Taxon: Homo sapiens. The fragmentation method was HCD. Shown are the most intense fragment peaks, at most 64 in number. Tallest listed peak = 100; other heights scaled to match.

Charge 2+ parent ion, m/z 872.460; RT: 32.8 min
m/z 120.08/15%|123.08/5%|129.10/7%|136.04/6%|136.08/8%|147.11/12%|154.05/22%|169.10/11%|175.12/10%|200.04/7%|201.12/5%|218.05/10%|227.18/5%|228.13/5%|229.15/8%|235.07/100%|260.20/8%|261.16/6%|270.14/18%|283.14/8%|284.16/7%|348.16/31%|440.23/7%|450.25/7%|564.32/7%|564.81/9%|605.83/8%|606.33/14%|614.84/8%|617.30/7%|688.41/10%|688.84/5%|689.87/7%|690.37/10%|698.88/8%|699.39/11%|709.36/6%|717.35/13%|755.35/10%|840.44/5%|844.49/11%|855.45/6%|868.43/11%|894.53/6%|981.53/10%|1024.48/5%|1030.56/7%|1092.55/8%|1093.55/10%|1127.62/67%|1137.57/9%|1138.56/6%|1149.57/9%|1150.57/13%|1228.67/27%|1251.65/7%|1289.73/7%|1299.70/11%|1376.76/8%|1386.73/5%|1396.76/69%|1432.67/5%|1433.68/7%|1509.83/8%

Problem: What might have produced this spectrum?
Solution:
1. SM[+15.9949]LPATPWGVWEIIK, probability 0.99

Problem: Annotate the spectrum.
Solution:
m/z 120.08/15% [unknown]|123.08/5% [unknown]|129.10/7% [y1-18]|136.04/6% [unknown]|136.08/8% [unknown]|147.11/12% [y1]|154.05/22% [unknown]|169.10/11% [internal PA]|175.12/10% [unknown]|200.04/7% [unknown]|201.12/5% [unknown]|218.05/10% [unknown]|227.18/5% [internal II]|228.13/5% [unknown]|229.15/8% [unknown]|235.07/100% [b2]|260.20/8% [y2]|261.16/6% [unknown]|270.14/18% [internal PAT]|283.14/8% [unknown]|284.16/7% [b3-64]|348.16/31% [b3]|440.23/7% [internal PWGV]|450.25/7% [unknown]|564.32/7% [y9^2+]|564.81/9% [y9^2+ 13C]|605.83/8% [y10-18^2+]|606.33/14% [y10-17^2+]|614.84/8% [y10^2+]|617.30/7% [b6]|688.41/10% [unknown]|688.84/5% [unknown]|689.87/7% [y12-18^2+]|690.37/10% [y12-17^2+]|698.88/8% [y12^2+]|699.39/11% [y12^2+ 13C]|709.36/6% [unknown]|717.35/13% [unknown]|755.35/10% [internal PWGVWE]|840.44/5% [unknown]|844.49/11% [y7]|855.45/6% [unknown]|868.43/11% [unknown]|894.53/6% [unknown]|981.53/10% [unknown]|1024.48/5% [unknown]|1030.56/7% [y8]|1092.55/8% [unknown]|1093.55/10% [unknown]|1127.62/67% [y9]|1137.57/9% [unknown]|1138.56/6% [unknown]|1149.57/9% [unknown]|1150.57/13% [unknown]|1228.67/27% [y10]|1251.65/7% [unknown]|1289.73/7% [unknown]|1299.70/11% [y11]|1376.76/8% [unknown]|1386.73/5% [unknown]|1396.76/69% [y12]|1432.67/5% [unknown]|1433.68/7% [unknown]|1509.83/8% [y13]

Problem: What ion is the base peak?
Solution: You are looking at b2 at m/z 235.07, which corresponds to the first 2 residues (SM), charge 1+.